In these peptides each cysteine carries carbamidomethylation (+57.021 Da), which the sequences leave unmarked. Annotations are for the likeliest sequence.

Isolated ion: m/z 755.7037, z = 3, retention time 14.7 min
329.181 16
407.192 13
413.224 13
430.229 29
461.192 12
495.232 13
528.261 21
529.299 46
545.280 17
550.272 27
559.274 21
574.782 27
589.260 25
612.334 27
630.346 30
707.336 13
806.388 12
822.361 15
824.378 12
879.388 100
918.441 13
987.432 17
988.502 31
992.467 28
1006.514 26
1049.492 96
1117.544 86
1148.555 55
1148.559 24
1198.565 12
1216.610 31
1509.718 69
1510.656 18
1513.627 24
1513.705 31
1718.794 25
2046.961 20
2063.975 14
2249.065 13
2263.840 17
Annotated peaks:
| m/z | ion |
|---|---|
| 407.19 | y3+ |
| 707.34 | y6+ |
| 822.36 | y7+ |
| 879.39 | y8+ |
| 992.47 | y9+ |
| 1049.49 | y10+ |
| 1148.56 | y11+ |
| 574.78 | y11++ |
| 918.44 | y18++ |
| 329.18 | b4+ |
| 430.23 | b5+ |
| 529.30 | b6+ |
| 630.35 | b7+ |
| 1117.54 | b12+ |
| 1216.61 | b13+ |
| 1718.79 | y17-H2O+ |
| 2046.96 | y21-H2O+ |
| 612.33 | b7-H2O+ |
Peptide: TVGATVTSTNGQVGIGDNVSMEK - 0.99
Chemical formula: C92H157N27O37S
Mass error: -2.7 ppm
Share of listed intensity explained: 56%
Bonds covered: 11 of 22
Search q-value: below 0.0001
Observed mass: 2264.089 Da

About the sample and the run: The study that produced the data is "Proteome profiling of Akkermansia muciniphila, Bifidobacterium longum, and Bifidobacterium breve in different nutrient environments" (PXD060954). Derived from Akkermansia muciniphila ATCC BAA-835. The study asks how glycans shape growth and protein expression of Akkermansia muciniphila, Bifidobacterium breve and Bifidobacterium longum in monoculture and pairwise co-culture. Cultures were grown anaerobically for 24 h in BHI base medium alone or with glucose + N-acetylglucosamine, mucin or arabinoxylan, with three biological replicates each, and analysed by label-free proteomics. Sample details: strain: ATCC BAA-835; treatment: monoculture; medium: BHI base medium; material: cell pellet; time: 24 h. Enzymatic digestion was performed using trypsin. Recorded on timsTOF Pro.